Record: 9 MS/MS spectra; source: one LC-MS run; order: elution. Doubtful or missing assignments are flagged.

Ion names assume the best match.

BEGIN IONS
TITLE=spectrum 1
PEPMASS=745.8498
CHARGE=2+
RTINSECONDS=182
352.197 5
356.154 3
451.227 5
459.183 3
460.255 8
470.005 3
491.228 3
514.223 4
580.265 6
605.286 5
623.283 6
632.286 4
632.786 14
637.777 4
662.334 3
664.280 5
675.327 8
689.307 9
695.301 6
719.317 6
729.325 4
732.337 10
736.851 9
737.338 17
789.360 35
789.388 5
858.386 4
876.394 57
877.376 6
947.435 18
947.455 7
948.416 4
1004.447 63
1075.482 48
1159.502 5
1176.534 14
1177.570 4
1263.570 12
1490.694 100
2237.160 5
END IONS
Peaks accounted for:
p 1490.694
y10 1004.447
y8 876.394
y11 1075.482
y7 789.360
y9 947.435
p-17^2 737.338
y12 1176.534
y13 1263.570
y6 732.337
p-18^2 736.851
y14^2 689.307
y5 675.327
y12-17^2 580.265
y13-18^2 623.283
y12-17 1159.502
y13^2 632.286
y8-18 858.386
Candidate: LNSTAGASGGAYEHR - very strong
Monoisotopic mass: 1489.6910 Da
Precursor error: -4.0 ppm
Taxon: Mus musculus
Specificity: one end was not made by the enzyme

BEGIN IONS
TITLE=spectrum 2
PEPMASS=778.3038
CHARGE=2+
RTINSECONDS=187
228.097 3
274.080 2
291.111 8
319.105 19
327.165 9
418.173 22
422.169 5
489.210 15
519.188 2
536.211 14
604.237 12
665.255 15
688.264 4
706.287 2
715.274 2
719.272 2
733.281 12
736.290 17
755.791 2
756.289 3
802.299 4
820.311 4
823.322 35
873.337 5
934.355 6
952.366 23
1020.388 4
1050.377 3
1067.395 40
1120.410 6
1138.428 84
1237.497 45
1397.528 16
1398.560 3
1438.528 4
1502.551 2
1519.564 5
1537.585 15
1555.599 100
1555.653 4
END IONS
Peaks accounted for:
p 1555.599
y10 1138.428
y11 1237.497
y9 1067.395
y7 823.322
y8 952.366
b3 418.173
b2 319.105
y6 736.290
y12 1397.528
y5 665.255
b4 489.210
y4 536.211
b5 604.237
b6 733.281
a2 291.111
y10-18 1120.410
y8-18 934.355
y3 422.169
b8-18 873.337
b7 820.311
b7-18 802.299
b9 1020.388
b6-18 715.274
y4-17 519.188
Candidate: (cam)-TC(cam)VADESAENC(cam)DK - strong
Monoisotopic mass: 1554.5926 Da
Precursor error: +0.3 ppm
Taxon: Homo sapiens

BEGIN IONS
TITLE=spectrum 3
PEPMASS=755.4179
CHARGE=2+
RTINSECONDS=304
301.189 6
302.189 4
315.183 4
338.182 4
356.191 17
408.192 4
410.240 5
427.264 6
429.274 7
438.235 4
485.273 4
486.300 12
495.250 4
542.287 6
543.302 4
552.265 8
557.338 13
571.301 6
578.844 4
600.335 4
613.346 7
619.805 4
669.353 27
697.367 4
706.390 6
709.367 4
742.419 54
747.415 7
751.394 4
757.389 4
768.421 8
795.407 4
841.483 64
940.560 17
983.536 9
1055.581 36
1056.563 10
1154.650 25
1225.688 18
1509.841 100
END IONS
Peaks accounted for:
p 1509.841
y8 841.483
y7 742.419
y10 1055.581
b7 669.353
y11 1154.650
y12 1225.688
b4 356.191
y9 940.560
y5 557.338
y4 486.300
b8 768.421
y12^2 613.346
b4-18 338.182
b5-17 438.235
y14-17^2 697.367
b8-17 751.394
Candidate: VGQAVDVVGQAGK(cam)PK - very weak / VGQAVDVVGQAGKPK(cam) - very weak

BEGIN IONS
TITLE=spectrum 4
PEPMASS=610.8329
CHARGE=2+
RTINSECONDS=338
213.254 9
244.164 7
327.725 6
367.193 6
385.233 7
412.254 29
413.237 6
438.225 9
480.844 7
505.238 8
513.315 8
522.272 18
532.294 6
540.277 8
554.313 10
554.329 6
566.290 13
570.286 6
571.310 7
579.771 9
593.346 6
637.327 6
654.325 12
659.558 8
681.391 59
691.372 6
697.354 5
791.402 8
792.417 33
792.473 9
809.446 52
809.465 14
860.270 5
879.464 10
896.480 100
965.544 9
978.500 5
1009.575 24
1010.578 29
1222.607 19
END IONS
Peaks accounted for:
y9 896.480
y7 681.391
y8 809.446
y8-17 792.417
y10 M+1 1010.578
y4 412.254
y10 1009.575
b5-18 522.272
y9-17 879.464
b8-18 791.402
b5 540.277
y2 244.164
Candidate: (cam)-GPLSQAPTPAPK - moderate

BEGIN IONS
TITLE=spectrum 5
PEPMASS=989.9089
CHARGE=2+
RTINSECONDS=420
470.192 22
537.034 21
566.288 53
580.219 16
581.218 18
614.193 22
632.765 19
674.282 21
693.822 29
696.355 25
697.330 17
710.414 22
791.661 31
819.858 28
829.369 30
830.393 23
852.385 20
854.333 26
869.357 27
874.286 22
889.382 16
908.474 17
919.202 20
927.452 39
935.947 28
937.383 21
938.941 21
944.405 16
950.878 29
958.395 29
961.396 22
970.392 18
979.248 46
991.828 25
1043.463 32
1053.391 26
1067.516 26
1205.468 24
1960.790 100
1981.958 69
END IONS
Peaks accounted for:
y6 566.288
y9 927.452
y15-17^2 819.858
y8 830.393
b4 580.219
Candidate: YC(cam)QQNNEDPYTFGGGTK - moderate

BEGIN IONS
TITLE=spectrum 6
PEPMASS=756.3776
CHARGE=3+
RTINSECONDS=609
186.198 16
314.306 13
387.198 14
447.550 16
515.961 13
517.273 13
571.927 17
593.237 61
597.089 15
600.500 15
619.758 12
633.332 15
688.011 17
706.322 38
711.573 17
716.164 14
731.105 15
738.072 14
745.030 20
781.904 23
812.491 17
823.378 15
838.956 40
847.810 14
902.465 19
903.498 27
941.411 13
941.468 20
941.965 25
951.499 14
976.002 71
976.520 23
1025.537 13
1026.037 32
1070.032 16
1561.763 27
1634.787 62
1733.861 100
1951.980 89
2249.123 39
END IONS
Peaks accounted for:
y17^2 976.002
b4 593.237
b5 706.322
y18^2 M+1 1026.037
y16^2 902.465
y8 951.499
y18^2 1025.537
Candidate: (cam)-C(cam)VFELPAENAKPHDVEINK - weak

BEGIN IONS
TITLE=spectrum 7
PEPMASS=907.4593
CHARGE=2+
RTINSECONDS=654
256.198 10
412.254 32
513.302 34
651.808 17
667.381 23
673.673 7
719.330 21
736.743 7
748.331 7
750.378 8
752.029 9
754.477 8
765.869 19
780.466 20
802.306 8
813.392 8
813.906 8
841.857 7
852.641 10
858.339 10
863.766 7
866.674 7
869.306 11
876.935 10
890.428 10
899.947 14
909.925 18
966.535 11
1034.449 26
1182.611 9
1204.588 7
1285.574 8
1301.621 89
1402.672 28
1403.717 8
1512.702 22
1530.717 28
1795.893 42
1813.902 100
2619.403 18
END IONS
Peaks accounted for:
p 1813.902
y11 1301.621
b4 513.302
b3 412.254
y13 1530.717
y12 1402.672
y8 1034.449
b6 667.381
y13-18 1512.702
y6 719.330
b7 780.466
y13^2 765.869
b8 966.535
a2 256.198
b10 1182.611
y14-18^2 813.392
y14-17^2 813.906
Candidate: (cam)-IIQTPGLWESENQNK - moderate

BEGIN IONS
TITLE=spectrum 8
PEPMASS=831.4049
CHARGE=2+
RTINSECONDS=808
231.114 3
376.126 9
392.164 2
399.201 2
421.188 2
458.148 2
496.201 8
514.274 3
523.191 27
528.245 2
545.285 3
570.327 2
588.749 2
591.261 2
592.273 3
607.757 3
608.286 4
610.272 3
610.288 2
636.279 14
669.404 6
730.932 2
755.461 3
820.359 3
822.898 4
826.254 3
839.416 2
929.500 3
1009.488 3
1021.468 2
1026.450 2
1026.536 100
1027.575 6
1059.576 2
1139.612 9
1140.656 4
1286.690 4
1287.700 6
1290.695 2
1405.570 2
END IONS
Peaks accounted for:
y9 1026.536
b4 523.191
b5 636.279
b3 376.126
y10 1139.612
y6 669.404
p-17^2 822.898
y11 1286.690
a5 608.286
y8 929.500
y5 570.327
Candidate: C(cam)SQFIPMEVINAPR - strong
Monoisotopic mass: 1660.8065 Da
Precursor error: -6.8 ppm
Taxon: Mus musculus
Specificity: one end was not made by the enzyme

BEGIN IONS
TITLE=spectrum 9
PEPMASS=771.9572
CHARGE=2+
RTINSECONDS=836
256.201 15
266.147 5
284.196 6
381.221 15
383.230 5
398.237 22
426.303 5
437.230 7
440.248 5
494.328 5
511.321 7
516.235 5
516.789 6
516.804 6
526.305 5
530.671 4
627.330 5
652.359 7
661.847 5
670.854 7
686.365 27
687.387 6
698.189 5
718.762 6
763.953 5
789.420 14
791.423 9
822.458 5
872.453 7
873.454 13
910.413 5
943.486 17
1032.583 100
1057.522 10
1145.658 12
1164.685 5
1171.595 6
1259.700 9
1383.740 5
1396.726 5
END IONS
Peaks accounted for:
y9 1032.583
b3 398.237
y3 381.221
a2 256.201
y10 1145.658
y11 1259.700
int PINDIV 652.359
b4 511.321
y9^2 516.789
b2 284.196
Candidate: (cam)-LLNIPINDIVHPK - very weak

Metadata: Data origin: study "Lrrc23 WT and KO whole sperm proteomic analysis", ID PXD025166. Sample: Mus musculus. Recorded for this sample: material: sperm; genotype: Lrrc23 knockout; extract: urea lysate, trypsin digest. The peptides result from digestion with trypsin. MS instrument: timsTOF Pro.